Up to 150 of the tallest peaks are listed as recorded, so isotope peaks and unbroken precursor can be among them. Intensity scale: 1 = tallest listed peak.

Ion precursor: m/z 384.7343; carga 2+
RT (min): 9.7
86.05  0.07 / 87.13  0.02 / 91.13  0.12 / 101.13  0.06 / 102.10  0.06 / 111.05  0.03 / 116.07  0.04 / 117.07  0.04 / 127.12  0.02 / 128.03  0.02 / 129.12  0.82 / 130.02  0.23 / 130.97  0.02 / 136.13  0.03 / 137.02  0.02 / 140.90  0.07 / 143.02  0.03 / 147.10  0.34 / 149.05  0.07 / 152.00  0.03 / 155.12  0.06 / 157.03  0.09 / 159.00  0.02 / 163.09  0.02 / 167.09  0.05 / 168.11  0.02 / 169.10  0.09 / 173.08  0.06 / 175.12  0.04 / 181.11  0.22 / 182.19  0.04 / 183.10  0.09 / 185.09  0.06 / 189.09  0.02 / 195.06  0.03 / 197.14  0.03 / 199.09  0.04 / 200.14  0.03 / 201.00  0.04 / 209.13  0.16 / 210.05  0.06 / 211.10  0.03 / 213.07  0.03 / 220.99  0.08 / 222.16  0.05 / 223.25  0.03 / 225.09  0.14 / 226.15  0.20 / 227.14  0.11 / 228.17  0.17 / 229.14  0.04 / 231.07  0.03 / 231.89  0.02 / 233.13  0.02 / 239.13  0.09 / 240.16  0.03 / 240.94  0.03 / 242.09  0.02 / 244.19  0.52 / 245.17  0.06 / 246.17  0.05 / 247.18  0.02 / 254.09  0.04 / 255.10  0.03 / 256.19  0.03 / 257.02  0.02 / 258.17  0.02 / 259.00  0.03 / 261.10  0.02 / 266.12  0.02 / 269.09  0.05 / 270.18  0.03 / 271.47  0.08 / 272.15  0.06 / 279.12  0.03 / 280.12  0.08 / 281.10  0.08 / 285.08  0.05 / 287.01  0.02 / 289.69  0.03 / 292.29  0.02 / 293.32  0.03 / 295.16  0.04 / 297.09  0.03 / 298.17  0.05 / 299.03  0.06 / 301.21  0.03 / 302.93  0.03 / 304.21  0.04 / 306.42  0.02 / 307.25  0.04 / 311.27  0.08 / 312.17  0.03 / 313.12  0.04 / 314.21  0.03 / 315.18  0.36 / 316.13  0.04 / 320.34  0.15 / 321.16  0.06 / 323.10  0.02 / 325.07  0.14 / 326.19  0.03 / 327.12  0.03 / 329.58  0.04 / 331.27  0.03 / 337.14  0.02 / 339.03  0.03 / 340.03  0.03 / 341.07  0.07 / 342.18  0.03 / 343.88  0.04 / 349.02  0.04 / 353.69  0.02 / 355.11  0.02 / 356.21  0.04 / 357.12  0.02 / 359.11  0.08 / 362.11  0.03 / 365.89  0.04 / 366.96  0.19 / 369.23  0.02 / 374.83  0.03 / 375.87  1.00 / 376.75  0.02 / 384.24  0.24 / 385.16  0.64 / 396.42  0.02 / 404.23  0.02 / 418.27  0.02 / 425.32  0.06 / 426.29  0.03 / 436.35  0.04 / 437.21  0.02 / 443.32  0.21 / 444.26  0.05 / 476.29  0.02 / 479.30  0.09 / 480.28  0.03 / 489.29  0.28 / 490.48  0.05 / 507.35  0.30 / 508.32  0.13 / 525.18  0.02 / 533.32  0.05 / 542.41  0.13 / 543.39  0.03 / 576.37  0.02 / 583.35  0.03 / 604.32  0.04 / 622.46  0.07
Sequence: EPVKAPK
Posterior probability: 0.99
Modified residues: none | Chemical formula: C35H61N9O10 | Calculated mass: 767.4541 Da | Matched intensity: 37% | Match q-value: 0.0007 | Peptide ends: one end was not made by the enzyme | Order not fixed by the main ion series: none
Fragment ions: 102.10 a_1 | 129.12 y_1-H2O | 147.10 y_1 | 199.09 a_2 | 209.13 b_2-H2O | 226.15 y_2-H2O | 244.19 y_2 | 315.18 y_3 | 320.34 y_6++ | 375.87 prec-H2O++ | 443.32 y_4 | 444.26 y_4 M+1 | 507.35 b_5-H2O | 542.41 y_5 | 543.39 y_5 M+1 | 604.32 b_6-H2O

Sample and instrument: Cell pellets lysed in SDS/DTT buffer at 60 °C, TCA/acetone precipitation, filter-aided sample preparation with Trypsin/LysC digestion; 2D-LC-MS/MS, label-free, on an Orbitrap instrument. Conditions of this sample: organism: Ruminiclostridium cellulolyticum + Desulfovibrio vulgaris + Methanospirillum hungatei + Methanosaeta concilii; strain: H10 + Hildenborough + JF-1 + GP6; material: cells (quad-culture cell pellet); medium: modified VM medium with 10 g/L cellulose. Enzyme: trypsin. The instrument was LTQ Orbitrap Elite, and the fragmentation method was HCD. Fragment masses are of low resolution, good to about 0.5 m/z.